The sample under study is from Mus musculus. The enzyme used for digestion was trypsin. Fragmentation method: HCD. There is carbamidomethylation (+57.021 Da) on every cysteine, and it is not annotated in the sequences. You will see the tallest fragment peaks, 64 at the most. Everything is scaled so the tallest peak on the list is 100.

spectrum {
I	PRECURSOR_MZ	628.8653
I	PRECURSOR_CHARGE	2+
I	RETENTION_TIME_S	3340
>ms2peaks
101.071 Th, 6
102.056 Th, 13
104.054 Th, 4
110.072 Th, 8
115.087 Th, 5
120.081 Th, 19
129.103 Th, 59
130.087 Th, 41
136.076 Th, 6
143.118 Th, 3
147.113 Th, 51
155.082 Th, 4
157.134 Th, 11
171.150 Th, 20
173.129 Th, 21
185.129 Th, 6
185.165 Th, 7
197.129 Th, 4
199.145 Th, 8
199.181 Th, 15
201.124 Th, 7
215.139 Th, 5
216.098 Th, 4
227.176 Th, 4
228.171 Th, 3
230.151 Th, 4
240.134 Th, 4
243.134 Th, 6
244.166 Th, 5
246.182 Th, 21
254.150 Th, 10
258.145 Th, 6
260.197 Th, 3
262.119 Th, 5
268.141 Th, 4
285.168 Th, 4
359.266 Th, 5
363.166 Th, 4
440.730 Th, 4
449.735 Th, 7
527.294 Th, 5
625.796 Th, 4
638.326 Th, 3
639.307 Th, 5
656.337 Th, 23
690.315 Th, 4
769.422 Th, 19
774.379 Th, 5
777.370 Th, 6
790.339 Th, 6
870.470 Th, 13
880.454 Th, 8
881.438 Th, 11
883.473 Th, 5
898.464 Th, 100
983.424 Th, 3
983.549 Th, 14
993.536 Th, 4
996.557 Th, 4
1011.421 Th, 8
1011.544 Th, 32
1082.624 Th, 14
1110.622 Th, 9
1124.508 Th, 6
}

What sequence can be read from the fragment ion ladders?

The neutral mass of the precursor (m/z 628.8653, 2+) is 1255.716 Da.

y series, C-terminal end first, starting from the mass of water plus a proton (19.018):
y1 147.113: +128.095 = K
y2 246.182: +99.069 = V
y3 359.266: +113.084 = L/I
Whole peptide (MH+) minus the last y ion: 897.46 = a gap (residues unknown)

The b-ion series, read from the N-terminus, with a start of 1.007 (one proton):
b2 285.168: +284.161 = a gap that may be Q + R (this step gives no order)
b4 527.294: +242.126 = a gap that may be E + L/I, or K + N (this step gives no order)
b5 656.337: +129.043 = E
b6 769.422: +113.085 = L/I
b7 898.464: +129.042 = E
b8 1011.544: +113.080 = L/I
b9 1110.622: +99.078 = V
Subtract the last b ion from the whole peptide (MH+, less water): 128.09 = K

Putting the steps together: [284.161 Da][242.126 Da]ELELVK. This is not a full sequence. Leu and Ile weigh the same, so both are written L.

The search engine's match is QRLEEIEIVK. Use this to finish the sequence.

284.161: QR, 284.160 by calculation
242.126: LE, 242.127 by calculation
The peptide's calculated mass is 1255.714 Da.

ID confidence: confident
Matched peaks:
147.11	y1 +K
246.18	y2 +V
359.27	y3 +I
285.17	b2 +QR
527.29	b4 +LE
656.34	b5 +E
769.42	b6 +I
898.46	b7 +E
449.74	b7²⁺
1011.54	b8 +I
1110.62	b9 +V
129.10	y1-H2O
130.09	y1-NH3
228.17	y2-H2O
268.14	b2-NH3
638.33	b5-H2O
639.31	b5-NH3
880.45	b7-H2O
881.44	b7-NH3
440.73	b7-H2O²⁺
993.54	b8-H2O
101.07	a1
870.47	a7
983.55	a8
1082.62	a9
215.14	int(LE-CO)
243.13	int(LE)
102.06	immonium E